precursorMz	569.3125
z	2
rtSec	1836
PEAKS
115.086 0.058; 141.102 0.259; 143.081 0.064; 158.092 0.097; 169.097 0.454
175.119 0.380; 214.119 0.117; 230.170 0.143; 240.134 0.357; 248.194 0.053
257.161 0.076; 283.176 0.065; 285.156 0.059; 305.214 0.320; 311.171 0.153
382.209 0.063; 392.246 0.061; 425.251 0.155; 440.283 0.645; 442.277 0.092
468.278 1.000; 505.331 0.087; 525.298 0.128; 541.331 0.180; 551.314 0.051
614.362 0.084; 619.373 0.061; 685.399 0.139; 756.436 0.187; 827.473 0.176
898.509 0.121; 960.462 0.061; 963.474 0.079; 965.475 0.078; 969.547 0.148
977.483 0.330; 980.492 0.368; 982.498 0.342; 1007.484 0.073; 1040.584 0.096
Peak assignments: 175.12 y1, 305.21 cleaved tag, 158.09 y1-NH3, 505.33 b2, 392.25 b1, 619.37 b3
Plausible peptides:
#1 [+304.2071]-SLNSAGER (prob. 0.90)
Theoretical neutral mass: 1136.6110 Da
Matched intensity: 13%
Taxon: Mus musculus
Neutral mass: 1136.610 Da
Order taken from the database: S4-E7

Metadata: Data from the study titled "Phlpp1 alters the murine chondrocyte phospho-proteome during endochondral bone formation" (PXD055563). Organism(s): Mus musculus. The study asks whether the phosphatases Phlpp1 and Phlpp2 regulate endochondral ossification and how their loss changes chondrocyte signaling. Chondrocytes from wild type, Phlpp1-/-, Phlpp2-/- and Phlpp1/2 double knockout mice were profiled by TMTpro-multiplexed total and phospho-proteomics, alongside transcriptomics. Conditions of this sample: material: chondrocytes; extract: total protein (unenriched); fraction: 08. Proteolysis was carried out with trypsin. The peptides were measured on Orbitrap Fusion Lumos.